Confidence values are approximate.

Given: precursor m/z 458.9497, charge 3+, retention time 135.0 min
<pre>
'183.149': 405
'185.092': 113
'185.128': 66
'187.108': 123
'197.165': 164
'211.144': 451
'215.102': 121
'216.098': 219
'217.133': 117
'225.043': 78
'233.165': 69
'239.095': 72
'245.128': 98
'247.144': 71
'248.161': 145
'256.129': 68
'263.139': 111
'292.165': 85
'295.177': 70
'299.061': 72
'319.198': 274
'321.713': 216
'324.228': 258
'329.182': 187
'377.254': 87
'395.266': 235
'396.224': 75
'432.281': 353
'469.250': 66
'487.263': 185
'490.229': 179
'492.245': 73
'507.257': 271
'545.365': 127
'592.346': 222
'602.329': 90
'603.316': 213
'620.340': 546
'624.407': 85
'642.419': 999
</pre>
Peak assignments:
IP-28 internal: 183.149
LA internal: 185.128
IP internal: 211.144
SQ internal: 216.098
b4-18^2: 245.128
y2: 248.161
b2: 292.165
y3: 319.198
y6^2: 321.713
LIP internal: 324.228
SQL internal: 329.182
PILA internal: 395.266
y4: 432.281
b4-17: 490.229
YSQL internal: 492.245
b4: 507.257
y5: 545.365
a5: 592.346
b5-18: 602.329
b5-17: 603.316
b5: 620.340
y6-18: 624.407
y6: 642.419
Ranking:
- KYSQLIPILATK (0.99)
Precursor error: -0.7 ppm
Backbone bonds with an ion: 8 of 11
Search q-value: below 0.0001
Protein match: Bacteriochlorophyllide d C-12(1)-methyltransferase (bchR, Q8KCU0)
Taxon: Chlorobaculum tepidum
Measured neutral mass: 1373.827 Da
Residues the ladder does not order: K1-Y2, S3-Q4, T11-K12

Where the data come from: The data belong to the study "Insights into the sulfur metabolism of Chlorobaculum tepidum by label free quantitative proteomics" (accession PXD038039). The sample under study is from Chlorobaculum tepidum TLS. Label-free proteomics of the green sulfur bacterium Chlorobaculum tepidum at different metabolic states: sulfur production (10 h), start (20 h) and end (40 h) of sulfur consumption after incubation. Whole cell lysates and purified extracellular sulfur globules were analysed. Sample conditions: material: whole cell lysate; time: 40 hours post incubation. The protein sample was treated with trypsin for digestion. The data were collected using HCD fragmentation.